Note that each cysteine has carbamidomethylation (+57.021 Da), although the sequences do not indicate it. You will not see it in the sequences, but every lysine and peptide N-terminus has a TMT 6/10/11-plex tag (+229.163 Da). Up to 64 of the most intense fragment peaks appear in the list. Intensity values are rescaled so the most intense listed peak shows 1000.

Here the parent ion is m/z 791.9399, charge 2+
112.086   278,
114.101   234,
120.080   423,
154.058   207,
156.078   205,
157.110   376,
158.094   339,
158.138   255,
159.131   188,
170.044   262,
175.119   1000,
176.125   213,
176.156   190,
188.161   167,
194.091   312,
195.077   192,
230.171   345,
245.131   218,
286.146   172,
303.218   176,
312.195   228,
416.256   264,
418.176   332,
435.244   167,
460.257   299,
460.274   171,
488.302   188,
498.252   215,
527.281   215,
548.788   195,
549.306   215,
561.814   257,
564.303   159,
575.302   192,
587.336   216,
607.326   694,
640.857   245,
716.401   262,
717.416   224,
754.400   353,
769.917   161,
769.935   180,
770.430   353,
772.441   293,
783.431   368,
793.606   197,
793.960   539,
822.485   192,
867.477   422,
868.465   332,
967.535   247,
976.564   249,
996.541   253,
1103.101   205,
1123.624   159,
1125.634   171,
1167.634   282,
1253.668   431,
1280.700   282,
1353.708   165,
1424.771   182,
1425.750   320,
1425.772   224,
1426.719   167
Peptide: TEFFIQTAIQR - 99%
Modified residues: only the fixed ones | Calculated mass: 1581.8718 Da | Share of listed intensity explained: 37% | Cleavages seen: 7 of 10 | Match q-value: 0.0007 | Protein match: ABC transmembrane type-1 domain-containing protein (HaLaN_32917, A0A6A0AMR6) | Residues the ladder does not order: T1-E2, Q6-A8
Peak identities: 175.12 = y1+ | 416.26 = y3+ | 716.40 = y6+ | 976.56 = y8+ | 1123.62 = y9+ | 460.26 = b2+ | 607.33 = b3+ | 754.40 = b4+ | 867.48 = b5+ | 1167.63 = b8+ | 1280.70 = b9+ | 158.09 = y1-NH3+ | 286.15 = y2-NH3+ | 303.22 = a1+ | 783.43 = precursor-NH3++ | 112.09 = Imm-R-NH3 | 120.08 = Imm-F | 230.17 = whole tag

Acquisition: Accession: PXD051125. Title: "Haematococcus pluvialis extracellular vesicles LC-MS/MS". Protein cleavage by trypsin.